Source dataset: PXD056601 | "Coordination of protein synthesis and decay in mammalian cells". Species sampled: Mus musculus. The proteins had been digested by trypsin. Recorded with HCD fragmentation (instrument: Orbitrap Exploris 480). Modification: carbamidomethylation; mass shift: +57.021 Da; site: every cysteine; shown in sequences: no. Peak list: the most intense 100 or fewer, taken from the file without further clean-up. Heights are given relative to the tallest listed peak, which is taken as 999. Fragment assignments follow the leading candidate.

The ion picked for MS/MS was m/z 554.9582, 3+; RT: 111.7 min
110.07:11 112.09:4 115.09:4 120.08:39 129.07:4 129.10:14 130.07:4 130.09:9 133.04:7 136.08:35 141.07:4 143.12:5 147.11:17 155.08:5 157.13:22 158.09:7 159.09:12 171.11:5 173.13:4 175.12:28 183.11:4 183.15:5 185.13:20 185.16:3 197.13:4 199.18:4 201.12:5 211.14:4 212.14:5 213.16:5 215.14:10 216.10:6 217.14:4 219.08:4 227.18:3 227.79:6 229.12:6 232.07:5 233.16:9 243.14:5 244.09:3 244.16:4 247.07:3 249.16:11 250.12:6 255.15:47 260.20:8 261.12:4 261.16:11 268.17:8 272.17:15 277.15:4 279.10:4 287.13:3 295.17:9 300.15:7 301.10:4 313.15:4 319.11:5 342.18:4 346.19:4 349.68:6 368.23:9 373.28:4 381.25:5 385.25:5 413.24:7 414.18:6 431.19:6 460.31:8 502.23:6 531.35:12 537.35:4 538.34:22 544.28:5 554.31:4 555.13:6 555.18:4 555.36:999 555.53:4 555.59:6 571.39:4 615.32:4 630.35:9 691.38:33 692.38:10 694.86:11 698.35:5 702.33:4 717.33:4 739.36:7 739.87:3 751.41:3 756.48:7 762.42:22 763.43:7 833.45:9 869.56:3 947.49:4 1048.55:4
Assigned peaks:
147.11,y_1 +K
260.20,y_2 +L
373.28,y_3 +L
460.31,y_4 +S
531.35,y_5 +A
691.38,y_6 +C
346.19,y_6(2+)
762.42,y_7 +A
833.45,y_8 +A
947.49,y_9 +N
1048.55,y_10 +T
185.13,b_2 +LA
413.24,b_4 +LD
544.28,b_5 +M
615.32,b_6 +A
129.10,y_1-H2O
130.09,y_1-NH3
698.35,b_7-H2O
157.13,a_2
287.13,internal-ATN
300.15,internal-ALD
301.10,internal-CAS-H2O
319.11,internal-CAS
431.19,internal-ALDM
133.04,Imm-C(cam)
692.38,y_6 M+1
763.43,y_7 M+1
Suggested sequence: LALDMATNAACASLLK
Reliability: very strong, 99%
PTMs: only the fixed ones
Formula: C70H123N19O23S2
Calculated mass: 1661.8481 Da
Backbone bonds with an ion: 13 of 15
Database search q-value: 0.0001
Organism: Mus musculus